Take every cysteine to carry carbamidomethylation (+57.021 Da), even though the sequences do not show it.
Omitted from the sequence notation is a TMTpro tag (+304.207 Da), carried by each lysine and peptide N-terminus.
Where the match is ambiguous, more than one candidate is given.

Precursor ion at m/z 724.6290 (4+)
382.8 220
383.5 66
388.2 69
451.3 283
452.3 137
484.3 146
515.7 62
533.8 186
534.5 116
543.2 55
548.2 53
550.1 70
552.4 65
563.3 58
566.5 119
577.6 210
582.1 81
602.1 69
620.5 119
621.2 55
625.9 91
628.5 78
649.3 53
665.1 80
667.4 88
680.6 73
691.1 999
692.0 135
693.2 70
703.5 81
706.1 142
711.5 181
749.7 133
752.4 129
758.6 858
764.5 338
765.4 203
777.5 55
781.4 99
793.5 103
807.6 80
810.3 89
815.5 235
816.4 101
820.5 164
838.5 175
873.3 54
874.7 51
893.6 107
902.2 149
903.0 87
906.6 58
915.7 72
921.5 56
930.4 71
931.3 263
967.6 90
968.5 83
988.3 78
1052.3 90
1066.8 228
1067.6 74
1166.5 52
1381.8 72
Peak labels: y1 +K (451.3), y2 +T (552.4), y3 +D (667.4), y4 +P (764.5), y4++ (382.8), y5 +E (893.6), y8++ +SM[Oxidation]Q (628.5), y10++ +PY (758.6), y13++ +SNL (915.7), b3 +DSI (620.5), b5 +TV (820.5), b6 +F (967.6), b6++ (484.3), b10++ (691.1), y2-H2O (534.5), y13-H2O++ (906.6), b4-H2O (703.5), b16++ or b7 (1066.8), y4 isotope (765.4)
Possible identities:
* DSITVFVSNLPYSM[Oxidation]QEPDTK 99%
Mods: oxidation on M14; Chemical formula: C116[13C]14H205N25[15N]4O42S; Calculated mass: 2894.4869 Da; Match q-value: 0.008; Observed mass: 2894.487 Da

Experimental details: Species of origin: Homo sapiens. Experimental condition: strain: HEK293T; material: cell lysate, soluble fraction after heating; treatment: thermal gradient 42-62 °C (PISA); fraction: 2. enzyme=trypsin. How were the spectra acquired? On Orbitrap Eclipse, using CID. The fragment scans are low resolution (about ±0.5 m/z).